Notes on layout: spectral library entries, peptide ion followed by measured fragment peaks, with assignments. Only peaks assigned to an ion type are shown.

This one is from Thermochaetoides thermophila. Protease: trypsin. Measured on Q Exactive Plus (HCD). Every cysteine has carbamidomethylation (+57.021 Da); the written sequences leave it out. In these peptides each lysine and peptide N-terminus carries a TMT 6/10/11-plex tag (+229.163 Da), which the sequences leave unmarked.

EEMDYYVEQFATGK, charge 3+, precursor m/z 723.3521
[1060.45, 1.00] (b6)
[897.38, 1.00] (b5)
[534.34, 0.74] (y3)
[136.08, 0.71] (imm Y)
[605.38, 0.70] (y4)
[433.30, 0.65] (y2)
[734.32, 0.59] (b4)
[752.45, 0.38] (y5)
[1159.51, 0.33] (b7)
[376.27, 0.24] (y1)
[1288.56, 0.19] (b8)
[120.08, 0.17] (imm F)
[240.10, 0.16] (int. EQ-H2O)
[230.17, 0.15] (cleaved tag)
[229.12, 0.14] (int. VE)
[1032.45, 0.11] (a6)
[880.51, 0.09] (y6)
[587.37, 0.09] (y4-H2O)
[258.11, 0.09] (int. EQ)
[863.48, 0.08] (y6-NH3)
[1009.55, 0.07] (y7)
[357.18, 0.06] (int. VEQ)
[869.39, 0.06] (a5)
[1417.62, 0.05] (b9 M+1)
[619.29, 0.05] (b3)
[1416.61, 0.05] (b9)
[488.25, 0.04] (b2)
[991.53, 0.04] (y7-H2O)
[263.14, 0.04] (int. YV)
[1131.52, 0.04] (a7)
[294.19, 0.04] (y4-H2O 2+)
[235.14, 0.03] (int. YV-CO)
[248.14, 0.03] (int. QF-CO)
[201.12, 0.03] (int. VE-CO)
[862.50, 0.03] (y6-H2O)
[102.05, 0.03] (imm E)
[431.75, 0.03] (y6-H2O 2+)
[359.21, 0.02] (b1)
[191.12, 0.02] (int. FA-CO)
[276.13, 0.02] (int. QF)
[219.11, 0.02] (int. FA)
[516.33, 0.02] (y3-H2O)
[1260.56, 0.02] (a8)
[101.07, 0.02] (imm Q)
Posterior probability: 0.90

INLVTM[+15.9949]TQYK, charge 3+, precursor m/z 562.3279
[539.34, 1.00] (y2)
[570.38, 0.83] (b3)
[669.45, 0.69] (b4)
[376.27, 0.68] (y1)
[768.44, 0.35] (y4)
[770.50, 0.32] (b5)
[457.30, 0.31] (b2)
[667.40, 0.27] (y3)
[230.17, 0.27] (cleaved tag)
[752.49, 0.24] (b5-H2O)
[650.37, 0.19] (y3-NH3)
[542.38, 0.16] (a3)
[249.09, 0.12] (int. TM[+15.9949])
[343.25, 0.08] (b1)
[136.08, 0.08] (imm Y)
[641.45, 0.08] (a4)
[952.53, 0.07] (y6-CH4SO)
[917.53, 0.06] (b6)
[230.11, 0.05] (int. TQ)
[231.08, 0.05] (int. TM[+15.9949]-H2O)
[851.48, 0.04] (y5-CH4SO)
[915.48, 0.03] (y5)
[751.42, 0.03] (y4-NH3)
[900.50, 0.03] (b6-NH3)
[101.07, 0.03] (imm Q)
[1016.53, 0.03] (y6)
[212.10, 0.03] (int. TQ-H2O)
Posterior probability: 0.99

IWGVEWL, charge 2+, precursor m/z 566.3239
[814.46, 1.00] (b5)
[159.09, 0.78] (imm W)
[685.42, 0.48] (b4)
[586.35, 0.43] (b3)
[343.25, 0.18] (b1)
[786.47, 0.18] (a5)
[657.43, 0.15] (a4)
[529.33, 0.09] (b2)
[318.18, 0.09] (y2)
[132.10, 0.08] (y1)
[315.26, 0.06] (a1)
[230.17, 0.06] (cleaved tag)
[298.12, 0.05] (int. EW-H2O)
[1000.54, 0.04] (b6)
[972.55, 0.03] (a6)
[288.13, 0.02] (int. EW-CO)
[102.05, 0.02] (imm E)
[501.34, 0.01] (a2)
[316.13, 0.01] (int. EW)
[558.36, 0.01] (a3)
Posterior probability: 0.99